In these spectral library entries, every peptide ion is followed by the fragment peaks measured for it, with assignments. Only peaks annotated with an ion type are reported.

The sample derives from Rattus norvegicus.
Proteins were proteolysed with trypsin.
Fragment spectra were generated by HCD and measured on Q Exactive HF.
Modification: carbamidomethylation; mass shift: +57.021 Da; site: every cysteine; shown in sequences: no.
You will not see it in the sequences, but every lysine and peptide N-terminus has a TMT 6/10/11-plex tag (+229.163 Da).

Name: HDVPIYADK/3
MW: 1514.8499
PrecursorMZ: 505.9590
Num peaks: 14
110.072 100 H immonium
136.076 34 Y immonium
230.171 29 intact tag
241.633 4 b2²⁺
291.165 7 b3²⁺
339.692 10 b4²⁺
376.276 50 y1
482.256 25 b2
491.303 23 y2
562.340 26 y3
581.324 49 b3
707.395 28 y4-H2O
725.402 24 y4
791.459 12 b5
Probability: 0.99

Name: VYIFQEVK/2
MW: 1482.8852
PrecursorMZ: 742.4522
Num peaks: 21
101.071 5 Q immonium
120.081 21 F immonium
136.076 15 Y immonium
230.171 100 intact tag
301.245 21 a1
329.239 43 b1
376.276 67 y1
475.346 22 y2
492.303 36 b2
577.393 5 a3
604.389 18 y3
605.388 28 b3
732.449 13 y4
752.458 9 b4
861.506 6 y5-H2O
879.516 28 y5
981.564 6 a6
992.602 11 y6
1009.557 13 b6
1108.622 6 b7
1155.663 22 y7
Probability: 0.99

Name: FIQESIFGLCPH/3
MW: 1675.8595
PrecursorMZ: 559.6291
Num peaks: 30
101.071 11 Q immonium
102.056 10 E immonium
110.072 12 H immonium
120.081 72 F immonium
133.043 12 C(cam) immonium
156.077 49 y1
205.097 8 FG internal
235.120 38 y2-H2O
253.130 100 y2
318.181 6 IFG internal
377.238 20 b1
413.160 10 y3
462.331 4 a2
478.214 4 FGLC internal
490.324 51 b2
526.243 5 y4
583.267 32 y5
590.393 3 a3
618.383 33 b3
719.428 5 a4
730.335 32 y6
747.424 30 b4
806.465 5 a5
816.449 38 b5-H2O
817.442 15 b5-NH3
834.456 41 b5
843.414 3 y7
919.546 4 a6
929.531 4 b6-H2O
947.531 13 b6
Probability: 0.99

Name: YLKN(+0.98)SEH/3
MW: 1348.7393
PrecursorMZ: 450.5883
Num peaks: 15
102.056 13 E immonium
110.072 100 H immonium
136.076 21 Y immonium
156.077 87 y1
230.170 47 intact tag
267.109 6 y2-H2O
365.239 4 a1
372.150 4 y3
393.235 6 b1
432.293 5 b3²⁺
444.586 8 precursor-H2O³⁺
489.805 24 b4²⁺
533.323 13 b5²⁺
589.338 5 b6-NH3²⁺
597.841 44 b6²⁺
Probability: 0.95

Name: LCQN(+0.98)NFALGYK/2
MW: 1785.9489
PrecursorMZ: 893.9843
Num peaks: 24
136.076 5 Y immonium
230.170 76 intact tag
315.260 12 a1
343.254 29 b1
376.276 46 y1
503.285 17 b2
539.341 12 y2
596.361 38 y3
631.342 18 b3
709.446 18 y4
746.371 100 b4
780.482 13 y5
860.416 11 b5
884.980 13 precursor-H2O²⁺
885.473 24 precursor-NH3²⁺
927.558 11 y6
1007.474 7 b6
1041.595 69 y7
1078.522 16 b7
1156.622 16 y8
1191.606 13 b8
1248.625 6 b9
1411.692 6 b10
1444.715 12 y10
Probability: 0.99